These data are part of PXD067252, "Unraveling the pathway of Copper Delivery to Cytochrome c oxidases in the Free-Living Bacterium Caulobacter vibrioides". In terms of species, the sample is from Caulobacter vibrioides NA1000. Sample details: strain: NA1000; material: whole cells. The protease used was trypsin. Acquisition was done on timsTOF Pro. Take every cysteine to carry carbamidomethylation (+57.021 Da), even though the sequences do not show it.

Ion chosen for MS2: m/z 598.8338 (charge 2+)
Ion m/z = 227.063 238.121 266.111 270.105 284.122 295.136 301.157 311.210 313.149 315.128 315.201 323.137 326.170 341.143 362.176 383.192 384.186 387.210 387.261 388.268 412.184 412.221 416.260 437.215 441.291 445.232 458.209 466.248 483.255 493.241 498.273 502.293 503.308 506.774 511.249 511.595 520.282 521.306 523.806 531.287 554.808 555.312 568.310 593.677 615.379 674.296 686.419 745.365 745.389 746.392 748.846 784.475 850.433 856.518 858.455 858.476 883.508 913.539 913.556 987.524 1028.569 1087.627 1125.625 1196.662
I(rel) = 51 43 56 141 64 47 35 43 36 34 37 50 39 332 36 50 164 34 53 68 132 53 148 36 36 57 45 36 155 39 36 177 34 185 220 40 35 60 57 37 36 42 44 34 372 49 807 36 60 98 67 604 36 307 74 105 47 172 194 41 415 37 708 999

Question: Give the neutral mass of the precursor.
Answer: From (m/z − 1.00728) × 2 we get 1195.653 Da.

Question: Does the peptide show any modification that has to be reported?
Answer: No modification to report.

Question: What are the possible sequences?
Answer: APDGAVALDLVR
ID confidence: almost certain

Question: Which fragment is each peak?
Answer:
b3-H2O 266.111
PDG internal 270.105
b3 284.122
a4 313.149
b4-H2O 323.137
b4 341.143
a5 384.186
b5 412.184
a6 483.255
b6-H2O 493.241
y4 502.293
b6 511.249
y11-NH3++ 554.808
y11-NH3++ 13C 555.312
y5 615.379
y6 686.419
y8 856.518
y9 913.539
y10 1028.569
y11 1125.625
parent 1196.662

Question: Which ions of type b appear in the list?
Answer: b3, b4, b5 and b6.

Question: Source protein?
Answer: Two-component response regulator (CCNA_01208, A0A0H3C6S3), residues 33 to 44.

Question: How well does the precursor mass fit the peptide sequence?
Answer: Calculated m/z 598.8353 implies an error of -2.5 ppm.

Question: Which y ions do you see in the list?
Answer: y4, y5, y6, y8, y9, y10 and y11.